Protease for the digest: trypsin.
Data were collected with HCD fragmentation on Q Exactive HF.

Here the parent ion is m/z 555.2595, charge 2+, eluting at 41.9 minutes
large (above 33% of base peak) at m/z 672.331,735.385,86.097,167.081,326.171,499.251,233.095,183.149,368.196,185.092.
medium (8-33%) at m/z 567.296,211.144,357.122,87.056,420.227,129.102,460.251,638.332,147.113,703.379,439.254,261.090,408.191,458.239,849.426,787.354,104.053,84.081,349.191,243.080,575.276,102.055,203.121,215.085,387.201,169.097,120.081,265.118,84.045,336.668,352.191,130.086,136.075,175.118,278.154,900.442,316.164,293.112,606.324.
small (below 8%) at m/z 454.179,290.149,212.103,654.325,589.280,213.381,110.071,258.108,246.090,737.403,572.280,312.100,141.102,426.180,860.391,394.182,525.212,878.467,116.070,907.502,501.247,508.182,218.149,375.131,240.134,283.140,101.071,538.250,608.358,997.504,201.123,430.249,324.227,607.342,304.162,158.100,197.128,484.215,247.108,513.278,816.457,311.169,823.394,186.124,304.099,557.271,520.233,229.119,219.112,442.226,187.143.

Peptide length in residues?
Residues: 10.

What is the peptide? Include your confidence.
  EMNPAFAAMK (99%)

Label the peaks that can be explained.
147.11  y1+ +K
278.15  y2+ +M
349.19  y3+ +A
420.23  y4+ +A
567.30  y5+ +F
638.33  y6+ +A
735.39  y7+ +P
368.20  y7++
849.43  y8+ +N
261.09  b2+ +EM
375.13  b3+ +N
129.10  y1-H2O+
130.09  y1-NH3+
243.08  b2-H2O+
357.12  b3-H2O+
454.18  b4-H2O+
525.21  b5-H2O+
102.06  a1+
233.10  a2+
283.14  internal-NPA
290.15  internal-AFA
316.16  internal-PAF
387.20  internal-PAFA
458.24  internal-PAFAA
589.28  internal-PAFAAM
84.05  E-H2O immonium
84.08  K-NH3 immonium
87.06  N immonium
104.05  M immonium
120.08  F immonium

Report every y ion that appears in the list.
y1, y2, y3, y4, y5, y6, y7 and y8.

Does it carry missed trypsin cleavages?
Missed cleavages: none.

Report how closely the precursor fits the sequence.
The calculated m/z is 555.2595, so the error is -0.1 ppm.